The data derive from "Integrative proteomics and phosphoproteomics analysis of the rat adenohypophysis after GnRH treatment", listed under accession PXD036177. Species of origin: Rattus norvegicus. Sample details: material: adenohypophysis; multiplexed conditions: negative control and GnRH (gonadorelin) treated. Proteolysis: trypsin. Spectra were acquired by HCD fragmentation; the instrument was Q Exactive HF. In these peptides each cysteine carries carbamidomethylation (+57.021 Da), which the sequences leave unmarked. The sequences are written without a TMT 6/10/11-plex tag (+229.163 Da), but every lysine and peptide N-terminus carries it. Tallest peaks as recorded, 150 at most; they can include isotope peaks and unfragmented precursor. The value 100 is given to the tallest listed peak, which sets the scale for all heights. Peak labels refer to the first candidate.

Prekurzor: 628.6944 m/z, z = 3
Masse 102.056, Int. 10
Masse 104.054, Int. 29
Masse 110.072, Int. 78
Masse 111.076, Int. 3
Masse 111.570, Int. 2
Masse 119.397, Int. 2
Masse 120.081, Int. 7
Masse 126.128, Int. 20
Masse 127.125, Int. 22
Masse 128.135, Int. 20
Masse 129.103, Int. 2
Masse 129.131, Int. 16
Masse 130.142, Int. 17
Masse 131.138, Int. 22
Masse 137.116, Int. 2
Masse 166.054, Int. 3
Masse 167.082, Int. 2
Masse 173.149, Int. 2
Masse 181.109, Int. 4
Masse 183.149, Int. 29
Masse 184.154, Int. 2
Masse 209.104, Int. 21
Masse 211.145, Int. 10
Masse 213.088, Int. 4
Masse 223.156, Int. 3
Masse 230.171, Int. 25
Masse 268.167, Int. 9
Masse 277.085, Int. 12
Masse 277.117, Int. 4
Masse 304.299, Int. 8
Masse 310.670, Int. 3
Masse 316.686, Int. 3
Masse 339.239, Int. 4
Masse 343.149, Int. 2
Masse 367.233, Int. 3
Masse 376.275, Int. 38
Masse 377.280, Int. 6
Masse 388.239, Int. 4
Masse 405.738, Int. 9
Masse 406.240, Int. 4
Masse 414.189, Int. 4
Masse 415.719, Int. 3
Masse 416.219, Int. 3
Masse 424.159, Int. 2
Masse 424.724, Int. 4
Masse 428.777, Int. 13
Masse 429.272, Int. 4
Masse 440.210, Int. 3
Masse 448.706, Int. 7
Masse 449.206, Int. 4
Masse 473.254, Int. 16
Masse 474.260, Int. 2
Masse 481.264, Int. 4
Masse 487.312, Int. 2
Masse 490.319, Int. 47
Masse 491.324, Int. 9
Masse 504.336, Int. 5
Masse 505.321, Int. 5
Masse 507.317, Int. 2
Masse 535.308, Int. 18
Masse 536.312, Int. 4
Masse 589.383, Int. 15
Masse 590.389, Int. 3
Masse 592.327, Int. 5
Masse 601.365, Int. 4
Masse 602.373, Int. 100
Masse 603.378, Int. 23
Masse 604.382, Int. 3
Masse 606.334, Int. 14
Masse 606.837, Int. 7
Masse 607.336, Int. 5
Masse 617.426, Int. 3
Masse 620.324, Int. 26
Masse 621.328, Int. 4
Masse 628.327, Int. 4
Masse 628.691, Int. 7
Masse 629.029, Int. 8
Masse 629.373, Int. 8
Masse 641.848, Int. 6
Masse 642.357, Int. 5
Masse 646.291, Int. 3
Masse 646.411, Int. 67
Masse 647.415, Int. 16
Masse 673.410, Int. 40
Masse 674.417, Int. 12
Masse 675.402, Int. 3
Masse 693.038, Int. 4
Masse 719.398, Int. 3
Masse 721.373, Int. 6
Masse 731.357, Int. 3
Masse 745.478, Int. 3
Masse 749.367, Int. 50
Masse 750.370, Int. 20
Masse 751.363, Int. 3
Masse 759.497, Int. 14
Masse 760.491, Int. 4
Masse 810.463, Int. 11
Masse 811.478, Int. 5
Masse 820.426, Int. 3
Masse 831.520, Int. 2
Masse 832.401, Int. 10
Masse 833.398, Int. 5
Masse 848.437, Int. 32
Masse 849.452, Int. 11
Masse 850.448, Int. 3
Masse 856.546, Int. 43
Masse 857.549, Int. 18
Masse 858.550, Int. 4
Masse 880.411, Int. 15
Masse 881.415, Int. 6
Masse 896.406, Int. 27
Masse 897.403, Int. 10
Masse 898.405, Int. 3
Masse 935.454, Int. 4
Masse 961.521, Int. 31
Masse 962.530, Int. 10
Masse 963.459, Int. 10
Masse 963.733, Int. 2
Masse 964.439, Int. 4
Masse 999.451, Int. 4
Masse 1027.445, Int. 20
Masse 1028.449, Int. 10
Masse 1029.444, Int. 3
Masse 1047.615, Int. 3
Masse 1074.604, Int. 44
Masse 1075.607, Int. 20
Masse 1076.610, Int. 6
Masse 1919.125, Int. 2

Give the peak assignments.
y3 602.373
imm. H 110.072
b8 1074.604
y4 673.410
y1 376.275
b6 848.437
b7 961.521
whole tag 230.171
y3 isotope 603.378
tag reporter 131.138
tag reporter 127.125
tag reporter 126.128
b8 isotope 1075.607
tag reporter 128.135
b3 535.308
tag reporter 130.142
tag reporter 129.131
b9 2+ 606.334
y4 isotope 674.417
y5 810.463
imm. E 102.056
b7 isotope 962.530
y5 2+ 405.738
prec 3+ isotope 629.029
b9 2+ isotope 606.837
imm. F 120.081
prec 3+ 628.691
b10 2+ 641.848
b8 2nd isotope 1076.610
y1 isotope 377.280
y2 505.321
b9 2+ 2nd isotope 607.336
b2 388.239
y5 2+ isotope 406.240
b3 isotope 536.312
b5 719.398
y3 2nd isotope 604.382
imm. H isotope 111.076
a3 507.317
y2-H2O 487.312

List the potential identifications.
{"SAFPSELLHAPEK": "99%"}

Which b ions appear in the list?
b2, b3, b5, b6, b7, b8, b9 and b10.

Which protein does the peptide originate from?
Epoxide hydrolase 1 (Ephx1, P07687), residues 399 to 411.

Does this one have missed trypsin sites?
The peptide contains none.